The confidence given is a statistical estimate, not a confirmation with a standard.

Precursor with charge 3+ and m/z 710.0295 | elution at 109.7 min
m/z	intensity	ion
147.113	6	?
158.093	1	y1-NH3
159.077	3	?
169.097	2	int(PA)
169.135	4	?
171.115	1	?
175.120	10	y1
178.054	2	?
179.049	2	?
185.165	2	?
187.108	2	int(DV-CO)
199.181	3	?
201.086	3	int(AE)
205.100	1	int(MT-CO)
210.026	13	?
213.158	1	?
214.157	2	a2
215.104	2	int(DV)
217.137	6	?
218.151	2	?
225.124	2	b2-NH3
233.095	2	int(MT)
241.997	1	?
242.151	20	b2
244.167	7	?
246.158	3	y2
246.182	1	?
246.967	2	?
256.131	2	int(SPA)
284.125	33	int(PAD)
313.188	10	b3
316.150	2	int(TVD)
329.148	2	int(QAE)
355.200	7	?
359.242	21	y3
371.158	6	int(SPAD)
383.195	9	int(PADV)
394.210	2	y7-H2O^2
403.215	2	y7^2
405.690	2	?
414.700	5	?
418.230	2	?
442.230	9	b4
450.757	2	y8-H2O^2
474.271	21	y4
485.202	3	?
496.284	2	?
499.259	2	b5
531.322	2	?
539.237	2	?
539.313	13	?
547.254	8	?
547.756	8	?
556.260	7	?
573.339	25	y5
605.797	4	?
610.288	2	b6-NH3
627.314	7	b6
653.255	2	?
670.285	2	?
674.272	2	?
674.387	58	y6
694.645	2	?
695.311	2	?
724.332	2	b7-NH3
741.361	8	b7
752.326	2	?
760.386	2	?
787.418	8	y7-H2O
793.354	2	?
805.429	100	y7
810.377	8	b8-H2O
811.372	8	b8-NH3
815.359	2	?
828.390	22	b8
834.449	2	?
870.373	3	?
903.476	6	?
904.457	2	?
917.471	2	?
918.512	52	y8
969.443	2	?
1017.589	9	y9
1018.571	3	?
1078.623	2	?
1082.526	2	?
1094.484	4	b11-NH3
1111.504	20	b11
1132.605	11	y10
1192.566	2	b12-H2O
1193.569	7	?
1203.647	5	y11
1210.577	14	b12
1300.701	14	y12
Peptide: IQAEGQNSPADVIMTVDIAR (0.99)
Chemical formula: C89H150N26O32S
Theoretical neutral mass: 2127.0630 Da
Precursor mass error: +1.7 ppm
Share of listed intensity explained: 76%
Bond coverage: 18 of 19
Residues whose order the peaks leave open: I1-Q2

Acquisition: enzyme=trypsin. For these measurements the instrument was Q Exactive.